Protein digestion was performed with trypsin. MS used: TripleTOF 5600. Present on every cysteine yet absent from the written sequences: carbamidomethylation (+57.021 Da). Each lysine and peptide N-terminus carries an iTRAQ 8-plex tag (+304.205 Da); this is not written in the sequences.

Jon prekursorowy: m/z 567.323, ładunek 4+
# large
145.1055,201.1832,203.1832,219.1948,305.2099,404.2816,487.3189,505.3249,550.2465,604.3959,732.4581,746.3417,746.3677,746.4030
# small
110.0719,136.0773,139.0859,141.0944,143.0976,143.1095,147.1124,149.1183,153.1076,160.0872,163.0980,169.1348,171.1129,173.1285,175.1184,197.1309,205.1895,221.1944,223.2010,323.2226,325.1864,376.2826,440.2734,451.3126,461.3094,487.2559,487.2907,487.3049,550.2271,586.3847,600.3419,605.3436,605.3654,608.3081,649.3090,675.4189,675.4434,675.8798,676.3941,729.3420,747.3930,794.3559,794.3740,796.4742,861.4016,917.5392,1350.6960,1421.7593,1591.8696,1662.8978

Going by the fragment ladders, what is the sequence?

The precursor's neutral mass is 2265.263 Da, given m/z 567.323 and charge 4+.

From the C-terminus, the y series, with water plus one proton (19.018) as its origin:
y1 175.1184: +156.1006 = R
y 550.2465: +375.1281 = a gap (residues unknown)
y 649.3090: +99.0625 = V
y 746.3677: +97.0587 = P
y 861.4016: +115.0339 = D
y 1421.7593: +560.3577 = a gap that fits K(+304.21) + Q (order open)
y 1591.8696: +170.1103 = a gap that fits A + V, or G + L/I (order open)
y 1662.8978: +71.0282 = A
The last y ion falls 603.37 short of MH+, which corresponds to a gap that fits L/I + W, after taking off the terminal +304.21 (order open)

b ladder from the N-terminus, baseline proton = 1.007:
b1 404.2816: +403.2743 = V with the terminal +304.21
b2 505.3249: +101.0433 = T
b3 604.3959: +99.0710 = V
b4 675.4434: +71.0475 = A
b5 732.4581: +57.0147 = G

From b 732.4581, y 1421.7593 and the neutral mass: 113.06 = L/I

That gives VTVAGL[560.3577]DPV[375.1281]R; these steps do not settle the rest. Read L as L or I.

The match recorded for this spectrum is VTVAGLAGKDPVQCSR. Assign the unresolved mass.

560.3577 Da is AGK[iTRAQ8plex], whose residues add up to 560.359.
375.1281 Da is QC[Carbamidomethyl]S, whose residues add up to 375.121.
Peptide mass: 2265.272 Da (calculated).

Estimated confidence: 99%
Matched peaks:
169.1348,int PV-CO
171.1129,int VA
175.1184,y1
197.1309,int PV
325.1864,int PVQ
376.2826,a1
404.2816,b1
487.3189,b2-H2O
505.3249,b2
550.2465,y4
586.3847,b3-H2O
604.3959,b3
649.3090,y5
675.4434,b4
676.3941,int AGKD
729.3420,y6-NH3
732.4581,b5
746.3677,y6
861.4016,y7
1350.6960,y9
1421.7593,y10
1591.8696,y12
1662.8978,y13